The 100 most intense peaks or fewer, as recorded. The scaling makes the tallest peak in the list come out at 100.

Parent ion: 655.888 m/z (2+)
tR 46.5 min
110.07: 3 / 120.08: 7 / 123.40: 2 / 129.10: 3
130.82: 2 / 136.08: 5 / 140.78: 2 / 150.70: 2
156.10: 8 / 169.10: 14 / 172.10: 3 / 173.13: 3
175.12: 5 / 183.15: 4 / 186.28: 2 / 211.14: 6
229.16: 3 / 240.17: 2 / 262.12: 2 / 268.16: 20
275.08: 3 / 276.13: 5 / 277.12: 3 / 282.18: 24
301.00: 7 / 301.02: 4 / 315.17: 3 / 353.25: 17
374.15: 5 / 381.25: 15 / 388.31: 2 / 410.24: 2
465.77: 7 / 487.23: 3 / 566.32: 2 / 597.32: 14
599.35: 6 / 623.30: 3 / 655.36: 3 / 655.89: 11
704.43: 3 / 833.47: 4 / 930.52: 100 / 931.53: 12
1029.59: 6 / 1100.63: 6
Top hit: IPGLLLEWK[hydroxyisobutyryl]R (0.30)
Observed mass: 1309.761 Da
Explained peaks:
  175.12 y1
  183.15 a2
  211.14 b2
  240.17 a3
  268.16 b3
  353.25 a4
  381.25 b4
  465.77 y6(2+)
  599.35 y9(2+)
  655.89 prec(2+)
  930.52 y6
  931.53 y6 13C
  1100.63 y8

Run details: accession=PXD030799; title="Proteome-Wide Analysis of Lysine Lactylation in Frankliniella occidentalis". Sample species: Frankliniella sp. BIOUG14947-G11. The sample: material: whole insect; extract: anti-lactyllysine immunoaffinity enrichment. Enzyme: trypsin. Acquisition: HCD on Q Exactive HF.